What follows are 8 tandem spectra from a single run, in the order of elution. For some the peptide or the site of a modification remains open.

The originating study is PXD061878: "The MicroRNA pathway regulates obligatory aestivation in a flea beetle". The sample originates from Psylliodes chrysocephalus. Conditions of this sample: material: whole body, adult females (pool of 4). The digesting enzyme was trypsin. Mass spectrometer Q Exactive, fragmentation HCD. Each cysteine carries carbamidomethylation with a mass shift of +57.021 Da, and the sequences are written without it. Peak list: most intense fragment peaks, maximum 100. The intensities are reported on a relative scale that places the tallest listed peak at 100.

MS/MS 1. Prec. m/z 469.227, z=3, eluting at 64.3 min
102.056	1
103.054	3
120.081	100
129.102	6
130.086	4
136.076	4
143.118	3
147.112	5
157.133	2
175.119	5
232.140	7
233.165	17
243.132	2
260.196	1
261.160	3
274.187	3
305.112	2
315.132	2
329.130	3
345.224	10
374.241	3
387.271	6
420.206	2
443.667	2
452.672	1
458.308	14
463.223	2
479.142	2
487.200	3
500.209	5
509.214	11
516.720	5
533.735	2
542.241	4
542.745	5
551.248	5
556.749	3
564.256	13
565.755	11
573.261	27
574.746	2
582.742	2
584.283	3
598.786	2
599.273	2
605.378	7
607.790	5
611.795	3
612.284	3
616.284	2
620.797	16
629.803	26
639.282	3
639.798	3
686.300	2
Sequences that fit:
#1 FLTQEIFDNLK with a calcium ion in place of two protons (+37.947 Da); the site is not settled (prob. 0.90)
From protein: arginine kinase (PSYICH_LOCUS4145, A0A9P0CNS8)
Matched peaks: [(120.081, "F immonium"), (129.102, "y1-H2O"), (130.086, "y1-NH3"), (147.112, "y1"), (233.165, "a2"), (260.196, "y2"), (261.160, "b2"), (374.241, "y3"), (420.206, "y10 3+"), (463.223, "precursor-H2O 3+"), (564.256, "y9-H2O 2+"), (573.261, "y9 2+"), (620.797, "y10-H2O 2+"), (629.803, "y10 2+")]

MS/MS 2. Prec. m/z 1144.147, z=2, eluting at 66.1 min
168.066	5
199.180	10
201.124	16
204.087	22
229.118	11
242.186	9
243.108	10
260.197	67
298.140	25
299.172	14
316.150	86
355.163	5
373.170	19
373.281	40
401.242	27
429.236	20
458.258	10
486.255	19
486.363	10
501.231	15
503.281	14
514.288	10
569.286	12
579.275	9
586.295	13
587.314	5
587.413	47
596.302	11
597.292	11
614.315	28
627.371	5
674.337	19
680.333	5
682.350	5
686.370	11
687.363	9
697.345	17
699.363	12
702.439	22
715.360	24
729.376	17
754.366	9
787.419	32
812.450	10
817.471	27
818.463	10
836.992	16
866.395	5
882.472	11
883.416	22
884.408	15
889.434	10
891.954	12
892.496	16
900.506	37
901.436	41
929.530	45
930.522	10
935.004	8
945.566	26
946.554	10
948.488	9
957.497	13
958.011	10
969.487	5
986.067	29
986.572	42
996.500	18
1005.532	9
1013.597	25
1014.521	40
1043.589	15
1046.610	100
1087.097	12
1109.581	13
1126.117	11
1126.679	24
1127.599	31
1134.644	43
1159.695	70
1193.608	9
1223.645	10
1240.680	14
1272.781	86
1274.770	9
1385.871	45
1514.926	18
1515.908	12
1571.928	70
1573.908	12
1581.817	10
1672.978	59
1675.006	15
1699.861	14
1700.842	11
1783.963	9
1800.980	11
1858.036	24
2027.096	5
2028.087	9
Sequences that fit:
#1 LSDLGQTGEILITKDDTLLLK via the M+1 peak (prob. 0.99)
PTMs: none
From protein: Heat shock protein 60 (PSYICH_LOCUS5793, A0A9P0CME0)
Matched peaks: [(201.124, "b2"), (229.118, "int DL"), (242.186, "y2-H2O"), (260.197, "y2"), (298.140, "b3-H2O"), (299.172, "int LGQ"), (316.150, "b3"), (373.170, "int SDLG"), (373.281, "y3"), (401.242, "a4"), (429.236, "b4"), (458.258, "a5"), (486.255, "b5"), (486.363, "y4"), (587.413, "y5"), (596.302, "b6-H2O"), (597.292, "b6-NH3"), (614.315, "b6"), (697.345, "b7-H2O"), (702.439, "y6"), (715.360, "b7"), (754.366, "b8-H2O"), (817.471, "y7"), (836.992, "y15 2+"), (883.416, "b9-H2O"), (884.408, "b9-NH3"), (891.954, "b17-H2O 2+"), (892.496, "y16-NH3 2+"), (901.436, "b9"), (929.530, "y17 2+"), (945.566, "y8"), (957.497, "b18 2+"), (986.067, "y18 2+"), (986.572, "y18 2+ 13C"), (996.500, "b10-H2O"), (1005.532, "b19-NH3 2+"), (1014.521, "b10"), (1043.589, "y19 2+"), (1046.610, "y9"), (1087.097, "y20 2+"), (1109.581, "b11-H2O"), (1127.599, "b11"), (1134.644, "precursor-H2O 2+"), (1159.695, "y10"), (1223.645, "b12-NH3"), (1240.680, "b12"), (1272.781, "y11"), (1385.871, "y12"), (1571.928, "y14"), (1672.978, "y15"), (1699.861, "b16"), (1858.036, "y17"), (2027.096, "b19"), (2028.087, "b19 13C")]

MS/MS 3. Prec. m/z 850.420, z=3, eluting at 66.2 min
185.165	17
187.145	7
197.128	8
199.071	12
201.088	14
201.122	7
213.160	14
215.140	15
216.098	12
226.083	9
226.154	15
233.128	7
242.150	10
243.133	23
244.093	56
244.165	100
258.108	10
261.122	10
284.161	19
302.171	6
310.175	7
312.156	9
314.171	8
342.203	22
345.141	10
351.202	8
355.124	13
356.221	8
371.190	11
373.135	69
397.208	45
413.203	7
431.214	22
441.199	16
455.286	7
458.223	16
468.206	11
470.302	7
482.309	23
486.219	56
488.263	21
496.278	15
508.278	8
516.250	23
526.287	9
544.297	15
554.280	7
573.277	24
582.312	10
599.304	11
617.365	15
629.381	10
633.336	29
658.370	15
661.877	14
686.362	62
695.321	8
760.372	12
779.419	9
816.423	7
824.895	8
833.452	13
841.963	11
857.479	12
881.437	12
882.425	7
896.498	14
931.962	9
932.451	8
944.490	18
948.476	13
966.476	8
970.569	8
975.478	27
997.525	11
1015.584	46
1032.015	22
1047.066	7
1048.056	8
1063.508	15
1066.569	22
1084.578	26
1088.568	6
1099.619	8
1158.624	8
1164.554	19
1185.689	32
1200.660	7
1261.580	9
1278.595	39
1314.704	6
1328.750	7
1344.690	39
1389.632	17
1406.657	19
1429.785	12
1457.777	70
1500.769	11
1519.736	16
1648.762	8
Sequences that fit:
#1 DGAELISTLELQNTDDSIHVSYK via the M+1 peak (prob. 0.99)
PTMs: none
From protein: Motile sperm domain-containing protein 2 (PSYICH_LOCUS6164, A0A9P0CT26)
Matched peaks: [(216.098, "a3"), (226.083, "b3-H2O"), (244.093, "b3"), (258.108, "int GAE"), (284.161, "int IST-H2O"), (302.171, "int IST"), (310.175, "y2"), (314.171, "int AEL"), (345.141, "a4"), (355.124, "b4-H2O"), (356.221, "int ELI"), (371.190, "int ELQ"), (373.135, "b4"), (397.208, "y3"), (431.214, "int STLE"), (458.223, "a5"), (468.206, "b5-H2O"), (486.219, "b5"), (496.278, "y4"), (599.304, "b6"), (633.336, "y5"), (695.321, "y12-NH3 2+"), (760.372, "y13 2+"), (816.423, "y7-NH3"), (824.895, "y14 2+"), (833.452, "y7"), (881.437, "y15 2+"), (931.962, "y16 2+"), (948.476, "y8"), (966.476, "y17-H2O 2+"), (975.478, "y17 2+"), (1032.015, "y18 2+"), (1063.508, "y9"), (1088.568, "y19 2+"), (1164.554, "y10"), (1261.580, "y11-NH3"), (1278.595, "y11"), (1389.632, "y12-NH3"), (1406.657, "y12"), (1519.736, "y13")]

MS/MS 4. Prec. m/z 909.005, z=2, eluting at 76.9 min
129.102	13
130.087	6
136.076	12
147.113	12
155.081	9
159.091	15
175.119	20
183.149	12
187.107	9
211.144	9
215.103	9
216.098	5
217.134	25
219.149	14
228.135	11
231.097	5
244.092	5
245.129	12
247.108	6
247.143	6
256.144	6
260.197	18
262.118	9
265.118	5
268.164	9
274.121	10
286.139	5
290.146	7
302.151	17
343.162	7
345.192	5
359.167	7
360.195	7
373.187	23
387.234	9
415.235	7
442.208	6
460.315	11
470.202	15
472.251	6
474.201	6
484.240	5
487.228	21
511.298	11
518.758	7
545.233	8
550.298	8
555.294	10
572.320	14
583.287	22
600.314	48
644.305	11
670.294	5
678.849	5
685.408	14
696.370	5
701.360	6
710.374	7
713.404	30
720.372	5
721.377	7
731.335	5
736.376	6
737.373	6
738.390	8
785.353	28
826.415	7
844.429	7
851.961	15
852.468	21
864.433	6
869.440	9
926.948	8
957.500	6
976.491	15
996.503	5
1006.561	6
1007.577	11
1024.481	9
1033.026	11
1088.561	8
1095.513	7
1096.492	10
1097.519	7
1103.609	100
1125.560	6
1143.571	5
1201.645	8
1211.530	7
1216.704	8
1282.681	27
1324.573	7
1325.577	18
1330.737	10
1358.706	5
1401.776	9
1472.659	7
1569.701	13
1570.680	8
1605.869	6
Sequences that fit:
#1 IPGFANIPGEFNVSILK via the M+1 peak (prob. 0.99)
PTMs: none
From protein: Xanthine dehydrogenase (PSYICH_LOCUS3169, A0A9P0CF41)
Matched peaks: [(129.102, "y1-H2O"), (130.087, "y1-NH3"), (147.113, "y1"), (183.149, "a2"), (211.144, "b2"), (260.197, "y2"), (268.164, "b3"), (302.151, "int PGF"), (373.187, "int PGFA"), (415.235, "b4"), (460.315, "y4"), (487.228, "int PGFAN"), (545.233, "int PGEFN"), (572.320, "a6"), (583.287, "b6-NH3"), (600.314, "b6"), (644.305, "int PGEFNV"), (685.408, "a7"), (696.370, "b7-NH3"), (713.404, "b7"), (851.961, "y16 2+"), (852.468, "y16 2+ 13C"), (996.503, "b10"), (1006.561, "y9"), (1103.609, "y10"), (1125.560, "b11-H2O"), (1143.571, "b11"), (1216.704, "y11"), (1330.737, "y12"), (1401.776, "y13"), (1605.869, "y15")]

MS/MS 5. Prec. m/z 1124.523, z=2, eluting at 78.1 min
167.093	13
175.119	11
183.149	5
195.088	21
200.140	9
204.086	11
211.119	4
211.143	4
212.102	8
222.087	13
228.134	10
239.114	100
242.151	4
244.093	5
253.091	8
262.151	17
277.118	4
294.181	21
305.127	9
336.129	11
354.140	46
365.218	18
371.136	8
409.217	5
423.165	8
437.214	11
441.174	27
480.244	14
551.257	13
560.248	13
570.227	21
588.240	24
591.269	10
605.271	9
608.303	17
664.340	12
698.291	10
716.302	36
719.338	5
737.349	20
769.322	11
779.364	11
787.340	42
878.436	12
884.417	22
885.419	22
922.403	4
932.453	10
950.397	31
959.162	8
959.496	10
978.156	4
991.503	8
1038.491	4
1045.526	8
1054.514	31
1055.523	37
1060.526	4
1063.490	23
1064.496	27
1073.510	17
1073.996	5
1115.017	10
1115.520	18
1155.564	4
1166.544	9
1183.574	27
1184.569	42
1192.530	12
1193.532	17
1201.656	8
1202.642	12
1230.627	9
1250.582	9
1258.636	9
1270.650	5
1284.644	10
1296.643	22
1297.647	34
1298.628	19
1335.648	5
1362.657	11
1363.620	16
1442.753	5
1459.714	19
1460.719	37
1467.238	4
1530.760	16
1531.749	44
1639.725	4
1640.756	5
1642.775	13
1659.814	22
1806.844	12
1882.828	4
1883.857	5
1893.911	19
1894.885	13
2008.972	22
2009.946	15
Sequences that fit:
#1 THDSFQAYIEGLFEQDAFK via the M+2 peak (prob. 0.99)
PTMs: none
From protein: Multiple inositol polyphosphate phosphatase 1 (PSYICH_LOCUS9251, A0A9P0CY99)
Matched peaks: [(211.119, "a2"), (239.114, "b2"), (244.093, "int QD"), (253.091, "int HD"), (277.118, "int FE"), (294.181, "y2"), (336.129, "b3-H2O"), (354.140, "b3"), (365.218, "y3"), (423.165, "b4-H2O"), (441.174, "b4"), (480.244, "y4"), (560.248, "a5"), (570.227, "b5-H2O"), (588.240, "b5"), (591.269, "y5-NH3"), (608.303, "y5"), (698.291, "b6-H2O"), (716.302, "b6"), (719.338, "y6-H2O"), (737.349, "y6"), (769.322, "b7-H2O"), (787.340, "b7"), (884.417, "y7"), (885.419, "y7 13C"), (922.403, "a8"), (950.397, "b8"), (1054.514, "y9"), (1055.523, "y9 13C"), (1063.490, "b9"), (1064.496, "y18-NH3 2+"), (1115.017, "precursor-NH3 2+"), (1115.520, "precursor-NH3 2+ 13C"), (1166.544, "y10-NH3"), (1183.574, "y10"), (1184.569, "y10 13C"), (1192.530, "b10"), (1193.532, "b10 13C"), (1296.643, "y11"), (1297.647, "y11 13C"), (1362.657, "b12"), (1459.714, "y12"), (1460.719, "y12 13C"), (1530.760, "y13")]

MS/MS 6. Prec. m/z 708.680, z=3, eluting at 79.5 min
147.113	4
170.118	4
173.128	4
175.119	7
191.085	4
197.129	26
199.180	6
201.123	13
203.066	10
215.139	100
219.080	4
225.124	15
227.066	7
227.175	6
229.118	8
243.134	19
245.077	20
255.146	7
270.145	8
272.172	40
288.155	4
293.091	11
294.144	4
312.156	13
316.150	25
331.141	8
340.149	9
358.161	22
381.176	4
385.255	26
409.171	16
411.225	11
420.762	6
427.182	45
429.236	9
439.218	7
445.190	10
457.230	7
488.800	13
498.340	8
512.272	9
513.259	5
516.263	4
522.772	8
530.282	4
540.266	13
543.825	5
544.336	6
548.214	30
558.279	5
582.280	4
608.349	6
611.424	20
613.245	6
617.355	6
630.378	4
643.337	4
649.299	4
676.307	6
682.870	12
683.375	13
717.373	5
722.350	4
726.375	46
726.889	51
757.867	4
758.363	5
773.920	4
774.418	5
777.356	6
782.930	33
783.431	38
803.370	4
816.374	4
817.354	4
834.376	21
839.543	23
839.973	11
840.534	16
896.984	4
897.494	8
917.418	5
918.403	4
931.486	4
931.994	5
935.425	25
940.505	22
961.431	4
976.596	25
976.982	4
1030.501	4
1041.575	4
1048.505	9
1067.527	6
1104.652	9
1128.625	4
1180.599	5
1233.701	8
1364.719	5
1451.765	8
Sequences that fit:
#1 EDLVSTVCGLLTGTKPSACN via the M+2 peak (prob. 0.95)
PTMs: only the fixed ones
From protein: Gamma-interferon-inducible lysosomal thiol reductase (PSYICH_LOCUS1047, A0A9P0CEF3)
Matched peaks: [(227.066, "b2-H2O"), (245.077, "b2"), (270.145, "int VST-H2O"), (288.155, "int VST"), (293.091, "y2"), (331.141, "int CGL"), (340.149, "b3-H2O"), (358.161, "b3"), (429.236, "a4"), (439.218, "b4-H2O"), (457.230, "b4"), (548.214, "y5"), (676.307, "y6"), (777.356, "y7"), (816.374, "y8-H2O"), (817.354, "y8-NH3"), (834.376, "y8"), (917.418, "y9-H2O"), (918.403, "y9-NH3"), (935.425, "y9"), (961.431, "b9"), (1030.501, "y10-H2O"), (1048.505, "y10")]

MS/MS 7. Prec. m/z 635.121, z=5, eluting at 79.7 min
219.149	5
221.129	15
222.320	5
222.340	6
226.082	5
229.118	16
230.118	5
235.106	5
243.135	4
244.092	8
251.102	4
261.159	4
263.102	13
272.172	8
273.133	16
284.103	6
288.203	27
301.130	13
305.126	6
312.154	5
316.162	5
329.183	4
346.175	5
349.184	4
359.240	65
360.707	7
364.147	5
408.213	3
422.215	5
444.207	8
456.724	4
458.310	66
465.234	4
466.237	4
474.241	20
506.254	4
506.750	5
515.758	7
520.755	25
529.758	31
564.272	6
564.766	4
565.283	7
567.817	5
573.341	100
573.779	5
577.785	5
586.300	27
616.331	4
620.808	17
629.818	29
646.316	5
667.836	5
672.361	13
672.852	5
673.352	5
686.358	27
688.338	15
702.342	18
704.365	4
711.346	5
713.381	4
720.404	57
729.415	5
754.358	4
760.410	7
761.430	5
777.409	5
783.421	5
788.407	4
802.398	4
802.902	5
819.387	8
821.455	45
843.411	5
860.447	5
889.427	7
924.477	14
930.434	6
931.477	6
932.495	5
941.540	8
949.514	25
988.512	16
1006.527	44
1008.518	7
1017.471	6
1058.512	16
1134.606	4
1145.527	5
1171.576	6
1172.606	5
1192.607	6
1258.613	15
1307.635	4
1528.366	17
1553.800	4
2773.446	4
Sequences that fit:
#1 ISPFVTHNFSQLYSLENWGGATFDVALR via the M+2 peak (prob. 0.65)
#2 ISPFVTHNFSQLYSLEN[+0.9840]WGGATFDVALR via the M+1 peak (prob. 0.20)
The extra dalton could be deamidation or an isotope peak.
From protein: Pyruvate carboxylase (PSYICH_LOCUS11609, A0A9P0CYZ9)
Matched peaks, taking the likeliest candidate: [(226.082, "int EN-H2O"), (235.106, "int FS"), (243.135, "int LE"), (244.092, "int EN"), (251.102, "int YS"), (263.102, "int FD"), (273.133, "int NW-CO"), (288.203, "y2"), (301.130, "int NW"), (329.183, "int SQL"), (359.240, "y3"), (360.707, "y6 2+"), (444.207, "int SLEN"), (458.310, "y4"), (573.341, "y5"), (620.808, "b11-H2O 2+"), (629.818, "b11 2+"), (686.358, "b12 2+"), (720.404, "y6"), (802.398, "b14-H2O 2+"), (802.902, "b14-NH3 2+"), (821.455, "y7"), (932.495, "y9-NH3"), (949.514, "y9"), (988.512, "y10-H2O"), (1006.527, "y10"), (1192.607, "y11"), (1258.613, "b11")]

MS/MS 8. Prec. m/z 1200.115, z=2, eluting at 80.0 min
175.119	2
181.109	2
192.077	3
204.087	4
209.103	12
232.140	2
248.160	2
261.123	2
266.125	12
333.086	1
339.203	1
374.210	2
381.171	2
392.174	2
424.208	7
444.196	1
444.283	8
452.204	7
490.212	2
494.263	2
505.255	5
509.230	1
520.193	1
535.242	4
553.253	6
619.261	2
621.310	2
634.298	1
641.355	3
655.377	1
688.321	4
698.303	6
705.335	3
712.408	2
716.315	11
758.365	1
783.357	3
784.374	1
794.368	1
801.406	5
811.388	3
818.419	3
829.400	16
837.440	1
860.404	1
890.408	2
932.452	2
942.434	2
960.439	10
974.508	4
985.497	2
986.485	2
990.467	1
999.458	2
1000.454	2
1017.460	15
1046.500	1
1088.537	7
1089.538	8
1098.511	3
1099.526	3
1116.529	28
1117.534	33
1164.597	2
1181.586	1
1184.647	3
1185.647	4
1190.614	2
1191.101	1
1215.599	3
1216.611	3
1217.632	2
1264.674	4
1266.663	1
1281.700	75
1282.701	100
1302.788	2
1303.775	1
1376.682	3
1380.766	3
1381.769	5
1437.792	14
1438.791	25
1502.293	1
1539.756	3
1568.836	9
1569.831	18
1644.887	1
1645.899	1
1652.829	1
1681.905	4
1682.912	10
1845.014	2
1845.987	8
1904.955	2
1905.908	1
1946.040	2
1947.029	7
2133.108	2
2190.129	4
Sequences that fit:
#1 AHGWTYLMGVPPIGVLAELCGR via the M+2 peak (prob. 0.99)
PTMs: only the fixed ones
From protein: Pyruvate dehydrogenase E1 component subunit alpha (PSYICH_LOCUS2013, A0A9P0CGI7)
Matched peaks: [(175.119, "y1"), (181.109, "a2"), (209.103, "b2"), (232.140, "y2"), (266.125, "b3"), (392.174, "y3"), (424.208, "a4"), (452.204, "b4"), (505.255, "y4"), (535.242, "b5-H2O"), (553.253, "b5"), (634.298, "y5"), (641.355, "y12 2+"), (688.321, "a6"), (698.303, "b6-H2O"), (705.335, "y6"), (716.315, "b6"), (801.406, "a7"), (811.388, "b7-H2O"), (818.419, "y7"), (829.400, "b7"), (932.452, "a8"), (942.434, "b8-H2O"), (960.439, "b8"), (974.508, "y9"), (999.458, "b9-H2O"), (1000.454, "b9-H2O 13C"), (1017.460, "b9"), (1088.537, "a10"), (1089.538, "a10 13C"), (1098.511, "b10-H2O"), (1116.529, "b10"), (1117.534, "b10 13C"), (1184.647, "y11"), (1185.647, "y11 13C"), (1264.674, "y12-NH3"), (1281.700, "y12"), (1282.701, "y12 13C"), (1380.766, "y13"), (1381.769, "y13 13C"), (1437.792, "y14"), (1438.791, "y14 13C"), (1568.836, "y15"), (1569.831, "y15 13C"), (1681.905, "y16"), (1682.912, "y16 13C"), (1946.040, "y18"), (1947.029, "y18 13C")]